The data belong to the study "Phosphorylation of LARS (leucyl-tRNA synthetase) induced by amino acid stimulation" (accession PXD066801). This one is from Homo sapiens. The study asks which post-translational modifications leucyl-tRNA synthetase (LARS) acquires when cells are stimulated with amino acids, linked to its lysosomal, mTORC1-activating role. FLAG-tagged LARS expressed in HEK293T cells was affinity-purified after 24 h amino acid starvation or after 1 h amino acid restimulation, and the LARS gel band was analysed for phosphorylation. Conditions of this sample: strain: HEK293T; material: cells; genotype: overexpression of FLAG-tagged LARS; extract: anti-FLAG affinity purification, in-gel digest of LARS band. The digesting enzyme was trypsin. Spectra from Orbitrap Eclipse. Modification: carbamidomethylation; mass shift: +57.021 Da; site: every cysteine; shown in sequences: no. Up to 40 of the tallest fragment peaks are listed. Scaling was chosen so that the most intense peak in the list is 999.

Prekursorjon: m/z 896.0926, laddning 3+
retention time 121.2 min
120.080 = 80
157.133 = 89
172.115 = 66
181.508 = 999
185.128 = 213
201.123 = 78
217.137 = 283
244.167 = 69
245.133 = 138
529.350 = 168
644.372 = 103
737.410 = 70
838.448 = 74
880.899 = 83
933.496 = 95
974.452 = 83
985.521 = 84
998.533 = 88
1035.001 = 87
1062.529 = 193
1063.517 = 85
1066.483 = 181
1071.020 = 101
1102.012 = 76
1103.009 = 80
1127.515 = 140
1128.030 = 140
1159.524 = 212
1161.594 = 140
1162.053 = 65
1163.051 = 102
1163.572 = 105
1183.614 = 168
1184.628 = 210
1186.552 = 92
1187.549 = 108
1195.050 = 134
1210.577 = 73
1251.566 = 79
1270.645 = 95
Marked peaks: 529.350: y5+, 644.372: y6+ +D, 933.496: y9+ +AM(+15.99)A, 1062.529: y10+ +E, 1161.594: y11+ +V, 1066.483: y20++, 1102.012: y21++ +A, 1159.524: y22++ +D, 1195.050: y23++ +A, 1251.566: y24++ +L, 185.128: b2+ +LA, 998.533: y10-CH4SO+, 1127.515: y22-CH4SO++, 157.133: a2+, 120.080: imm. F
Shortlist: {"LALADAGDTVEDANFVEAM(+15.99)ADAGILR, carrying a sodium ion in place of a proton (+21.982 Da) at an undetermined site": 0.40}